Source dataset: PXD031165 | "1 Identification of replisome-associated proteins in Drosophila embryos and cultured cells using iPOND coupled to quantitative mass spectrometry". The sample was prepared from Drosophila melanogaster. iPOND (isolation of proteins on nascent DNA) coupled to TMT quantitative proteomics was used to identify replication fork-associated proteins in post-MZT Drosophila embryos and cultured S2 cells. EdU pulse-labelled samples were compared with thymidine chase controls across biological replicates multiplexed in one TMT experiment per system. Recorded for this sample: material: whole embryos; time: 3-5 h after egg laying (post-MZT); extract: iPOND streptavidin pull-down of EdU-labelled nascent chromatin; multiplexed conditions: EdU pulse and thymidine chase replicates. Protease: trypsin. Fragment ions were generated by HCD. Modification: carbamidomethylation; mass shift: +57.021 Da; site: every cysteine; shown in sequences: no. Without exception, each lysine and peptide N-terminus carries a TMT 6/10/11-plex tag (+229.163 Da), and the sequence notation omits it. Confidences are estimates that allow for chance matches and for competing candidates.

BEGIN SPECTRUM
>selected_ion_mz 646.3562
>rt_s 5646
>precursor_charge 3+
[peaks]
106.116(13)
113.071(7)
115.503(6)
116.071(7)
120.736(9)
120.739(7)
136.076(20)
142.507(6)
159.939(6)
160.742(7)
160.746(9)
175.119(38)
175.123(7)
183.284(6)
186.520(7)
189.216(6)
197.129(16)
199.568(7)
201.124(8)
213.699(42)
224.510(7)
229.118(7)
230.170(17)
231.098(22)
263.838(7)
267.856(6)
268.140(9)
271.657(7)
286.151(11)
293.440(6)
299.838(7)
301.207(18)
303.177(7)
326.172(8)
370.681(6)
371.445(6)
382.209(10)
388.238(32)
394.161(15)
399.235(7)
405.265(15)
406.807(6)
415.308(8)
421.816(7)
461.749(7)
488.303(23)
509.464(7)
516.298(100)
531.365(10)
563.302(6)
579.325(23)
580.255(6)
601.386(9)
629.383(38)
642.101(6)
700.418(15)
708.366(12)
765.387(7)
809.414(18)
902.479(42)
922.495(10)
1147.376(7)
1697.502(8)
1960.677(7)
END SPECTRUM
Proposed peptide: ASQLASDILTEYLQR
Chance of being right: 99%
Molecular formula: C82[13C]4H142N21[15N]O28; Monoisotopic mass: 1936.0468 Da; Error: -0.0 ppm; Share of listed intensity explained: 59%; Bond coverage: 12 of 14; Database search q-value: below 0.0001; From protein: Dynactin subunit 1 (DCTN1-p150, P13496); Location: 1227-1241; Organism: Drosophila melanogaster; Precursor neutral mass: 1936.047 Da; Residues whose order the peaks leave open: S6-D7, Y12-L13
What each peak is: Y immonium (136.08), y1 (175.12), internal DI-CO (201.12), internal DI (229.12), tag ion (230.17), internal TE (231.10), y2-NH3 (286.15), b1 (301.21), y2 (303.18), b2 (388.24), internal TEY (394.16), y3-NH3 (399.24), y7++ (461.75), a3 (488.30), b3 (516.30), y4 (579.33), a4 (601.39), b4 (629.38), b5 (700.42), y5 (708.37), y6 (809.41), b7 (902.48), y7 (922.50)